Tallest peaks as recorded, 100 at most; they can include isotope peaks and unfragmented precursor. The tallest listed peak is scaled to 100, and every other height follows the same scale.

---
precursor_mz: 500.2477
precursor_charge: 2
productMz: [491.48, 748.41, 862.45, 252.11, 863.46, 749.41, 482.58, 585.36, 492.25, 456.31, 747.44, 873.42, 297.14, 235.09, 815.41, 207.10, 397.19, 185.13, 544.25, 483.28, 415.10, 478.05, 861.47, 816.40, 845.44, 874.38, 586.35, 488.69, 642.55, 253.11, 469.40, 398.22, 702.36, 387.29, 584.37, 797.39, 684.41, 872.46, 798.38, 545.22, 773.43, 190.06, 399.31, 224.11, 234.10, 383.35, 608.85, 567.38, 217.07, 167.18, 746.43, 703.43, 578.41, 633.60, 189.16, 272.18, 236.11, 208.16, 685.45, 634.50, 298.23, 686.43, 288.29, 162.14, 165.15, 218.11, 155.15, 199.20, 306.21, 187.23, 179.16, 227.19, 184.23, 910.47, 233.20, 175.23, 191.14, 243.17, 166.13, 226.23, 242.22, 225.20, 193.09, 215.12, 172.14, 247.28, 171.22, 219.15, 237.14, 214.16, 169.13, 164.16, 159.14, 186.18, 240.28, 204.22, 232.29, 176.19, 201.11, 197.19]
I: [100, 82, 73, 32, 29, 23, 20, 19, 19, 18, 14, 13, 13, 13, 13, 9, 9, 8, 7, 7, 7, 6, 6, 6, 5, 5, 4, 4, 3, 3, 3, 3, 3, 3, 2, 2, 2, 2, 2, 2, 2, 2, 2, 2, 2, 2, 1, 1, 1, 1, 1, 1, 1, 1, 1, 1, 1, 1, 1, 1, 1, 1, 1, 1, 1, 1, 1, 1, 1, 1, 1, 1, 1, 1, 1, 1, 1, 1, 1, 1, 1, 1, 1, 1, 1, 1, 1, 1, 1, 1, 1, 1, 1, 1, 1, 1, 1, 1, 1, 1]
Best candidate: HNYEGTLR(+10.01)
Certainty: secure, 99%
Molecular formula: C36[13C]6H64N10[15N]4O14
Calculated mass: 998.4809 Da
Share of listed intensity explained: 73%
Species: Homo sapiens
Measured neutral mass: 998.481 Da
Order not shown by the fragments: G5-T6
What each peak is: [(185.13, "y1+"), (235.09, "b2-NH3+"), (252.11, "b2+"), (387.29, "a3+"), (397.19, "b3-H2O+"), (415.10, "b3+"), (456.31, "y4+"), (491.48, "prec-H2O++"), (544.25, "b4+"), (545.22, "b4+ isotope"), (584.37, "b5-NH3+"), (585.36, "y5+"), (586.35, "y5+ isotope"), (684.41, "b6-H2O+"), (685.45, "b6-H2O+ isotope"), (702.36, "b6+"), (703.43, "b6+ isotope"), (748.41, "y6+"), (749.41, "y6+ isotope"), (797.39, "b7-H2O+"), (815.41, "b7+"), (816.40, "b7+ isotope"), (845.44, "y7-NH3+"), (862.45, "y7+"), (863.46, "y7+ isotope")]

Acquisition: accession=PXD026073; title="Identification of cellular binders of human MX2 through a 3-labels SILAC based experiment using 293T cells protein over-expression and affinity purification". Organism: Homo sapiens. Sample conditions: strain: 293T; material: cell lysate; extract: streptavidin affinity purification. The proteins were cleaved with trypsin. Instrument for these spectra: LTQ Orbitrap Velos. Fragment masses are of low resolution, good to about 0.5 m/z.